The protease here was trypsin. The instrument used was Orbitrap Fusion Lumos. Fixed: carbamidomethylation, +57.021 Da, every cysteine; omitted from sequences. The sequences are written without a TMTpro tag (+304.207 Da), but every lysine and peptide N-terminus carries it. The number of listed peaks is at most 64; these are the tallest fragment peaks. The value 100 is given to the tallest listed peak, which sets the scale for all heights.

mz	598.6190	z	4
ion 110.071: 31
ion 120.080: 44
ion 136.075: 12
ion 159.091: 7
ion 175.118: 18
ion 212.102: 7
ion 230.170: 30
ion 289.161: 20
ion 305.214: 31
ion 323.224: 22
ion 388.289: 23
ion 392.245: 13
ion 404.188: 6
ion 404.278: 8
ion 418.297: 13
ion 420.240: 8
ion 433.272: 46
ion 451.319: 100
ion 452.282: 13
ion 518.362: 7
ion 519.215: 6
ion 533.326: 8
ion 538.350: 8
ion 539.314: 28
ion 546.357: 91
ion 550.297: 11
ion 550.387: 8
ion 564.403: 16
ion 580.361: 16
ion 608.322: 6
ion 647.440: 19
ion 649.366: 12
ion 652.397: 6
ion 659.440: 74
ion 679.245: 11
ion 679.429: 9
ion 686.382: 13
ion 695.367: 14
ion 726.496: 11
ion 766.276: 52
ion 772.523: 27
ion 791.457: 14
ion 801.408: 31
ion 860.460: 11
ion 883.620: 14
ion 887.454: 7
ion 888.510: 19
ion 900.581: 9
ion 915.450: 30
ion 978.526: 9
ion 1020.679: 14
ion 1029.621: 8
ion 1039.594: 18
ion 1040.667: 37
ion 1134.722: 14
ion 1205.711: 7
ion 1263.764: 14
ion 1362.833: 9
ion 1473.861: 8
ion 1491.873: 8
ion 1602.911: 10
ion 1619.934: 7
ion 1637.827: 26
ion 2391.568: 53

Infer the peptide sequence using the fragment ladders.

A precursor at m/z 598.6190 with charge 4+ means a neutral mass of 2390.447 Da.

y ions, from the C-terminus, starting at water plus a proton (19.018):
y1 451.319: +432.301 = K(+304.21)
y2 883.620: +432.301 = K(+304.21)
y3 1020.679: +137.059 = H
y4 1134.722: +114.043 = N
y5 1263.764: +129.042 = E
y6 1362.833: +99.069 = V
y7 1491.873: +129.040 = E
y8 1619.934: +128.061 = Q
MH+ exceeds the last y ion by 771.52, corresponding to a gap (residues unknown)

b ions read from the N-terminal end; the starting point is a proton (1.007):
b1 433.272: +432.265 = Q with the terminal +304.21
b2 546.357: +113.085 = L/I
b3 659.440: +113.083 = L/I
b4 772.523: +113.083 = L/I
b5 900.581: +128.058 = Q
b6 1029.621: +129.040 = E

So the match is QLLLQEVENHKK, and its mass works out to 2390.447 Da. These steps cannot tell L from I.

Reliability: 99%
Labelled peaks: 451.319 y1+ +K, 883.620 y2+ +K, 1020.679 y3+ +H, 1134.722 y4+ +N, 1263.764 y5+ +E, 1362.833 y6+ +V, 1491.873 y7+ +E, 1619.934 y8+ +Q, 433.272 b1+ +Q, 546.357 b2+ +L, 659.440 b3+ +L, 772.523 b4+ +L, 900.581 b5+ +Q, 1029.621 b6+ +E, 1473.861 y7-H2O+, 1602.911 y8-NH3+, 518.362 a2+, 110.071 imm(H), 305.214 intact tag